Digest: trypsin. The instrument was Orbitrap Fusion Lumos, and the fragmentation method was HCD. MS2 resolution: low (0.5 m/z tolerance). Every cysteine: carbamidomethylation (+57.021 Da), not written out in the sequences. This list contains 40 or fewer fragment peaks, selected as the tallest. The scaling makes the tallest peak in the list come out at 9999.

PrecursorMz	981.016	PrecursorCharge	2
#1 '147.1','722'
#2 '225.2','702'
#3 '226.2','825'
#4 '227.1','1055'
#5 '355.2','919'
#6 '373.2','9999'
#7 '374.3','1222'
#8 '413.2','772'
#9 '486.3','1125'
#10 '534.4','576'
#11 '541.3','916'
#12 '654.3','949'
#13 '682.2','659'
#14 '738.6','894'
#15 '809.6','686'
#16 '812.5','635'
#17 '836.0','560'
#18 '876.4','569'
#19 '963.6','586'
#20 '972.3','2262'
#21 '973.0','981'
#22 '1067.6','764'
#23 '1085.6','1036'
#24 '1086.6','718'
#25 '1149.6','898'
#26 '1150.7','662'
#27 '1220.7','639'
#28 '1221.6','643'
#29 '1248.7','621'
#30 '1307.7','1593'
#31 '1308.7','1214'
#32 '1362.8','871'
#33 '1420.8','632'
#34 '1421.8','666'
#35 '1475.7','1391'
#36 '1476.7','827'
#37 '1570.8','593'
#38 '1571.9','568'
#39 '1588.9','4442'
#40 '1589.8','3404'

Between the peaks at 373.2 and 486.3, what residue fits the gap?
Gap of 113.1 observed, consistent with residue mass 113.1 for leucine or isoleucine (L/I).

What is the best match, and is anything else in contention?
KPDAELSASSVYNLLPEK 99%

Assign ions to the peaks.
147.1 [y1], 373.2 [y3], 486.3 [y4], 876.4 [y7], 1149.6 [y10], 1307.7 [y12], 1420.8 [y13], 226.2 [b2], 541.3 [b5], 654.3 [b6], 812.5 [b8], 1085.6 [b11], 1248.7 [b12], 1362.8 [b13], 1475.7 [b14], 738.6 [b14++], 1588.9 [b15], 355.2 [y3-H2O], 1067.6 [b11-H2O], 1570.8 [b15-H2O], 972.3 [precursor-H2O++], 374.3 [y3 M+1], 1086.6 [b11 M+1], 1150.7 [y10 M+1], 1308.7 [y12 M+1], 1421.8 [y13 M+1], 1476.7 [b14 M+1], 1589.8 [b15 M+1]

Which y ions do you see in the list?
y1, y3, y4, y7, y10, y12 and y13.